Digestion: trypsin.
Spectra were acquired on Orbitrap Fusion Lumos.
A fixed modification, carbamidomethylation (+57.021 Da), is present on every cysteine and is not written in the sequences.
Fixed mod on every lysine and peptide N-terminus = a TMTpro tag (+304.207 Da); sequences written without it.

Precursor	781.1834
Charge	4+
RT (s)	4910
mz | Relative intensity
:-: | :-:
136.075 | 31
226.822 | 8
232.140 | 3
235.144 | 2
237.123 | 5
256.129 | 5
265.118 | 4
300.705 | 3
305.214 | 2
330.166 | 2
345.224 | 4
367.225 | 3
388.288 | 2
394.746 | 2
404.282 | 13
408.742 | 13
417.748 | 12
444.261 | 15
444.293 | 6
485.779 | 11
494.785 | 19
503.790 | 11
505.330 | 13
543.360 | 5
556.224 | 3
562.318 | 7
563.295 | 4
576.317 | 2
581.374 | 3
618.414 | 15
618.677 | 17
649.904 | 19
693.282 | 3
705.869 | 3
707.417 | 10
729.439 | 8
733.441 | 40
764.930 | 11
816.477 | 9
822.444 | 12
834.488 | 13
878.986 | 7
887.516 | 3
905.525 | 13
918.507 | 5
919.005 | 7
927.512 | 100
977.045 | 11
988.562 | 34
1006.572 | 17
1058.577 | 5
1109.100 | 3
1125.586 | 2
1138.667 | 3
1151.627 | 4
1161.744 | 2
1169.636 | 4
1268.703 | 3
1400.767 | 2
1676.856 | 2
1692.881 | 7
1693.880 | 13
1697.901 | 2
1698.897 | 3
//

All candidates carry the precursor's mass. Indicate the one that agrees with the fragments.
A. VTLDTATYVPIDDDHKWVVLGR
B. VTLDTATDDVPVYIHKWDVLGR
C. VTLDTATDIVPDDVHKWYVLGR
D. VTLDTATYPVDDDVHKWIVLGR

A.

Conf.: 99%
Fragment ions: 136.08 (imm. Y) | 232.14 (y2) | 237.12 (internal TY-CO) | 265.12 (internal TY) | 305.21 (cleaved tag) | 330.17 (internal TLD) | 345.22 (y3) | 404.28 (b1) | 444.29 (y4) | 505.33 (b2) | 543.36 (y5) | 556.22 (internal PIDDD) | 581.37 (y7^2) | 618.41 (b3) | 618.68 (y13^3) | 649.90 (y8^2) | 693.28 (internal PIDDDH) | 707.42 (y9^2) | 729.44 (y6) | 733.44 (b4) | 764.93 (y10^2) | 816.48 (b5-H2O) | 822.44 (y11^2) | 834.49 (b5) | 878.99 (y12^2) | 887.52 (b6-H2O) | 905.53 (b6) | 918.51 (y13-H2O^2) | 919.01 (y13-NH3^2) | 927.51 (y13^2) | 977.05 (y14^2) | 988.56 (b7-H2O) | 1006.57 (b7) | 1058.58 (y15^2) | 1109.10 (y16^2) | 1151.63 (b8-H2O) | 1161.74 (y7) | 1169.64 (b8) | 1268.70 (b9)